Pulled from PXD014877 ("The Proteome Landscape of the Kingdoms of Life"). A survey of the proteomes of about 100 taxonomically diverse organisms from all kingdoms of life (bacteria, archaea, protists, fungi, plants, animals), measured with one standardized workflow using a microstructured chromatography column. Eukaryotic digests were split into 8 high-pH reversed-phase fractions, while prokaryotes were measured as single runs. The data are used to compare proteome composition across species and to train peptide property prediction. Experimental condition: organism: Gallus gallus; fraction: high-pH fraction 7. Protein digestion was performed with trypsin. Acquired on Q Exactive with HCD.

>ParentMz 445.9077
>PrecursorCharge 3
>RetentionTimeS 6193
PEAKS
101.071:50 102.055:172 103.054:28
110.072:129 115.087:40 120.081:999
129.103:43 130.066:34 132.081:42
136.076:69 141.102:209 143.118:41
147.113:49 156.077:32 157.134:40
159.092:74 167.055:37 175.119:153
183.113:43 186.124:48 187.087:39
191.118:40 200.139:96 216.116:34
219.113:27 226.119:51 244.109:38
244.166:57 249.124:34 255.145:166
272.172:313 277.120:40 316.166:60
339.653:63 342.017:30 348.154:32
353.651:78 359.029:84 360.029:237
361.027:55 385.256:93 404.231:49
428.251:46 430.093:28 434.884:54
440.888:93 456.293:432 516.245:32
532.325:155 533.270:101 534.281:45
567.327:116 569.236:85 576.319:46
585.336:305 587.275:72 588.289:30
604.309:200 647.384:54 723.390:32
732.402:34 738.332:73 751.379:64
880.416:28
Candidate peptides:
  K(+57.02)FAEAFEAIPR (70%)
  (+57.02)-KFAEAFEAIPR (20%)
Localization is not certain.
Precursor neutral mass: 1334.701 Da
Identified fragments (top candidate): [(120.081, "imm F"), (456.293, "y4"), (272.172, "y2"), (585.336, "y5"), (604.309, "b5"), (102.055, "imm E"), (255.145, "y2-NH3"), (175.119, "y1"), (567.327, "y5-H2O"), (533.270, "b4"), (385.256, "y3"), (751.379, "b6"), (316.166, "b2-NH3"), (404.231, "b3"), (576.319, "a5"), (277.120, "int FE"), (191.118, "int FA-CO"), (732.402, "y6"), (249.124, "int FE-CO"), (348.154, "int FAE"), (516.245, "b4-NH3"), (880.416, "b7"), (219.113, "int FA")]